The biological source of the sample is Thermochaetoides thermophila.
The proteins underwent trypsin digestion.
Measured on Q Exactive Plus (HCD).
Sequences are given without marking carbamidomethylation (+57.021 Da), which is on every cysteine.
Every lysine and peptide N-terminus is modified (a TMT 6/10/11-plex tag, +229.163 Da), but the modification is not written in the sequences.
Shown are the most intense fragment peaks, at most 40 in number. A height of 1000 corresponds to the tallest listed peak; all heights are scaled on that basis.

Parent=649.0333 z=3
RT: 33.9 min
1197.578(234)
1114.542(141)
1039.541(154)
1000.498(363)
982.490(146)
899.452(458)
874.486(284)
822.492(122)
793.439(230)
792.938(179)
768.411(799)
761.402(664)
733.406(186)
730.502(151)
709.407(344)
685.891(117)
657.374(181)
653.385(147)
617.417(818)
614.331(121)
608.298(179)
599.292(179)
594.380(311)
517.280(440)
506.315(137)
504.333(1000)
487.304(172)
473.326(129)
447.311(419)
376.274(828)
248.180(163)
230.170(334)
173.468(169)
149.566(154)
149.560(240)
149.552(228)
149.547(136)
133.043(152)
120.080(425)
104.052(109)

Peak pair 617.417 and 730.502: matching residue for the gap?
The interval measures 113.085 and matches leucine or isoleucine (L/I), residue mass 113.084.

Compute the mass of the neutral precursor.
The value is 1944.078 Da, the product of (m/z − 1.00728) and 3.

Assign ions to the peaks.
376.274 y1 +K | 504.333 y2 +Q | 617.417 y3 +I | 730.502 y4 +L | 506.315 b2 +YL | 653.385 b3 +F | 768.411 b4 +D | 899.452 b5 +M | 1000.498 b6 +T | 1114.542 b7 +N | 487.304 y2-17 | 982.490 b6-18 | 1197.578 b8-18 | 104.052 M immonium | 120.080 F immonium | 230.170 cleaved tag

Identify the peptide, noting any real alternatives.
YLFDMTNTLIQK
Estimated confidence: near certain

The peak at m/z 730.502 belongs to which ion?
That's y4 at m/z 730.502, in other words the last 4 residues (LIQK), charge 1+.

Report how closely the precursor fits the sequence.
Calculated m/z 649.0338 implies an error of -0.8 ppm.

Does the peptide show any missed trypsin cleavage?
No missed cleavages.

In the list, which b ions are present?
b2, b3, b4, b5, b6 and b7.